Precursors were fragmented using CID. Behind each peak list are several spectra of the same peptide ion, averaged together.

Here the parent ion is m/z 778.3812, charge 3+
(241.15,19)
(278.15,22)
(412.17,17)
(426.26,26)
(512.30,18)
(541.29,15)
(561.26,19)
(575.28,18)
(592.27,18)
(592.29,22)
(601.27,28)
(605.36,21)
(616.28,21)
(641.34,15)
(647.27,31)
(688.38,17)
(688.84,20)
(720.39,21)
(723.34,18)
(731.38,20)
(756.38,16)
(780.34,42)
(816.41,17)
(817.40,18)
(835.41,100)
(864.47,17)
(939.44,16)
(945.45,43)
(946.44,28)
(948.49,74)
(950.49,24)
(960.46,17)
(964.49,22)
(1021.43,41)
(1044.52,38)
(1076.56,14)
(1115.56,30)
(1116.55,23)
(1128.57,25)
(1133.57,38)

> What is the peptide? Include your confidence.
AALGLDTNNSNEGQLDDLTIMK
Confidence: firm

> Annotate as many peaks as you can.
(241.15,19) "n/a"
(278.15,22) "y2+"
(412.17,17) "n/a"
(426.26,26) "b5+"
(512.30,18) "n/a"
(541.29,15) "b6+"
(561.26,19) "n/a"
(575.28,18) "n/a"
(592.27,18) "n/a"
(592.29,22) "n/a"
(601.27,28) "n/a"
(605.36,21) "y5+"
(616.28,21) "n/a"
(641.34,15) "n/a"
(647.27,31) "n/a"
(688.38,17) "n/a"
(688.84,20) "y12++"
(720.39,21) "y6+"
(723.34,18) "y13-H2O++"
(731.38,20) "n/a"
(756.38,16) "b8+"
(780.34,42) "n/a"
(816.41,17) "n/a"
(817.40,18) "y7-H2O+"
(835.41,100) "y7+"
(864.47,17) "n/a"
(939.44,16) "b10-H2O+"
(945.45,43) "n/a"
(946.44,28) "n/a"
(948.49,74) "y8+"
(950.49,24) "n/a"
(960.46,17) "n/a"
(964.49,22) "n/a"
(1021.43,41) "n/a"
(1044.52,38) "n/a"
(1076.56,14) "y9+"
(1115.56,30) "y10-H2O+"
(1116.55,23) "y10-NH3+"
(1128.57,25) "n/a"
(1133.57,38) "y10+"

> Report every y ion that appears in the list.
y2, y5, y6, y7, y8, y9, y10 and y12.

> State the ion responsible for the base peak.
The peak at m/z 835.41 is the ion y7+, which here means the last 7 residues (DDLTIMK), charge 1+.

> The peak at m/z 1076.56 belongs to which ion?
m/z 1076.56 is labelled y9+, which refers to the last 9 residues (QLDDLTIMK), charge 1+.

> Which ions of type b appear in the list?
b5, b6 and b8.